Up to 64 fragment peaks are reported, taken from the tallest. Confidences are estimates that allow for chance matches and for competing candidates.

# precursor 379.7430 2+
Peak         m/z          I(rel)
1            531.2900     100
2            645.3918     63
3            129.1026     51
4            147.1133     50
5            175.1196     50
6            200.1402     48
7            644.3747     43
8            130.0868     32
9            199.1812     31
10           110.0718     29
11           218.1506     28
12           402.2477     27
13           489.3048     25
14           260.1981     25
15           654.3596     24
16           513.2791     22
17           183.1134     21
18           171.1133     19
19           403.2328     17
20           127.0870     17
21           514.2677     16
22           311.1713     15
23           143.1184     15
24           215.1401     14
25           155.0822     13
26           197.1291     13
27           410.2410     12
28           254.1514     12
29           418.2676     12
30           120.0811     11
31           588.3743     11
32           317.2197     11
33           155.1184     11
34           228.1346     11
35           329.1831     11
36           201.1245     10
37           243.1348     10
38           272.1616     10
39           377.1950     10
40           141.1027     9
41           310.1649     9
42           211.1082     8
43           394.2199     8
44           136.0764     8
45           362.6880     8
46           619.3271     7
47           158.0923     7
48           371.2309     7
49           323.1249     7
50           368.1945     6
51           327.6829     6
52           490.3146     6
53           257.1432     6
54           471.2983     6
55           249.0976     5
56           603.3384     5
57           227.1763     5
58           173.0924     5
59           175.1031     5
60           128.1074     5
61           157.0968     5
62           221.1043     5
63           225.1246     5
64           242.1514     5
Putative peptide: LGVATVAK (99%)
Theoretical neutral mass: 757.4698 Da | Error: +2.2 ppm | Bond coverage: 7 of 7 | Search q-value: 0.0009 | Protein match: Paxillin (PXN, P49023) | Taxon: Homo sapiens
Ion assignments:
m/z 129.10: y1-H2O
m/z 130.09: y1-NH3
m/z 143.12: a2
m/z 147.11: y1
m/z 171.11: b2
m/z 200.14: y2-H2O
m/z 201.12: y2-NH3
m/z 218.15: y2
m/z 228.13: int(GVA)
m/z 254.15: int(VAT-H2O)
m/z 272.16: int(VAT)
m/z 317.22: y3
m/z 329.18: int(GVAT)
m/z 371.23: p-NH3^2
m/z 418.27: y4
m/z 471.30: y5-H2O
m/z 489.30: y5
m/z 588.37: y6
m/z 645.39: y7

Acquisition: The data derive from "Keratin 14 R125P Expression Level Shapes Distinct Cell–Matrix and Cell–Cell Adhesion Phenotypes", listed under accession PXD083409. Biological source: Homo sapiens. Conditions of this sample: material: integrin adhesion complexes from keratinocytes; time: 72 h culture; extract: DTBP-crosslinked integrin adhesion complex isolation, in-gel trypsin digestion. Peptides were generated by digestion with trypsin. Instrument of acquisition: Q Exactive HF.